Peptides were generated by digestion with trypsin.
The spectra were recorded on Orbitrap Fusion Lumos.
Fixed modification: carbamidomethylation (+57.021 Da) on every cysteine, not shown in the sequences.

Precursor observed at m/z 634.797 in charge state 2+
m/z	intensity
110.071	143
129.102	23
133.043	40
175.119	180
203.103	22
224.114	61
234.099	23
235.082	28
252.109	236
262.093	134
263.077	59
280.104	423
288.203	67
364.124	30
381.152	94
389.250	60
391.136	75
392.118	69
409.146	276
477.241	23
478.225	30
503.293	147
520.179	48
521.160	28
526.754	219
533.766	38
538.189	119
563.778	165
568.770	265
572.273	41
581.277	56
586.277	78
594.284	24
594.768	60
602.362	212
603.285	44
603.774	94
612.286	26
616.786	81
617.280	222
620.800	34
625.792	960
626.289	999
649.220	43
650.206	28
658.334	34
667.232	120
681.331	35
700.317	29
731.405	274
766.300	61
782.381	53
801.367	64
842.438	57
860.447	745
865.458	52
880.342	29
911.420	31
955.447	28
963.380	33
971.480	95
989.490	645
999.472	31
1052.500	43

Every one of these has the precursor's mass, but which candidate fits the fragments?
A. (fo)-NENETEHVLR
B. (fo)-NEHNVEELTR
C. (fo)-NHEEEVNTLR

Best fit: C
Matched b and y fragment ions: 3 for A, 6 for B and 15 for C.

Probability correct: 90%
Assignments: 626.29: precursor-NH3++, 625.79: precursor-H2O++, 860.45: y7, 989.49: y8, 280.10: b2, 409.15: b3, 731.41: y6, 252.11: a2, 602.36: y5, 175.12: y1, 563.78: y9++, 503.29: y4, 110.07: H immonium, 262.09: b2-H2O, 667.23: b5, 538.19: b4, 971.48: y8-H2O, 381.15: a3, 391.14: b3-H2O, 392.12: b3-NH3, 288.20: y2, 766.30: b6, 389.25: y3, 263.08: b2-NH3, 842.44: y7-H2O, 520.18: b4-H2O, 649.22: b5-H2O, 963.38: b8-H2O, 880.34: b7, 521.16: b4-NH3, 650.21: b5-NH3